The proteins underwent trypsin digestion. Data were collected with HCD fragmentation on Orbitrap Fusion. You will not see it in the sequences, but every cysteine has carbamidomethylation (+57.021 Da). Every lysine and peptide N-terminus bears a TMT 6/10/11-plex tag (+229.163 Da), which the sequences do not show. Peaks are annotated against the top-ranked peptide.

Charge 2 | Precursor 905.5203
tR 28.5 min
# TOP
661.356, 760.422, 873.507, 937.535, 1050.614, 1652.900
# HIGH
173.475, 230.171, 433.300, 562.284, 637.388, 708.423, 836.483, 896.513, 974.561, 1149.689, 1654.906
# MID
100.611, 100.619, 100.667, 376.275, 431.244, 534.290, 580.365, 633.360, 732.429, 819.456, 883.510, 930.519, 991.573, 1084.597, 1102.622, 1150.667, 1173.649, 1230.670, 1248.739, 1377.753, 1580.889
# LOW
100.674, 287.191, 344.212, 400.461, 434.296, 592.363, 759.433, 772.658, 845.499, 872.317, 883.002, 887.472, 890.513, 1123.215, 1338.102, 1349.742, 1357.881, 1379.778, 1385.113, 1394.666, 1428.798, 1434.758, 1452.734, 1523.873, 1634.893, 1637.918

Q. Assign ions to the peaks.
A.
ion	m/z
y1 +K	376.275
y2 +G	433.300
y3 +F	580.365
y4 +G	637.388
y5 +A	708.423
y6 +Q	836.483
y7 +T	937.535
y8 +L	1050.614
y9 +V	1149.689
y10 +V	1248.739
y11 +M	1379.778
b1 +G	287.191
b2 +G	344.212
b3 +S	431.244
b4 +M	562.284
b5 +V	661.356
b6 +V	760.422
b7 +L	873.507
b8 +T	974.561
b9 +Q	1102.622
b10 +A	1173.649
b11 +G	1230.670
b12 +F	1377.753
b13 +G	1434.758
y6-NH3	819.456
b9-H2O	1084.597
a4	534.290
a5	633.360
a6	732.429
a12	1349.742
prec-H2O++	896.513
whole tag	230.171

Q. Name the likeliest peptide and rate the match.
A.
* GGSMVVLTQAGFGK (99%)

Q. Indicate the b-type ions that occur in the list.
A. b1, b2, b3, b4, b5, b6, b7, b8, b9, b10, b11, b12 and b13.

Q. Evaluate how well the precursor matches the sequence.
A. The calculated m/z equals 905.5185; accordingly, the error equals +2.0 ppm.

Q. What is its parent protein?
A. Uncharacterized protein (CHLRE_07g321400v5, A0A2K3DJ22), residues 246 to 259.

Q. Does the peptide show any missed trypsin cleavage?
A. Missed cleavages: none.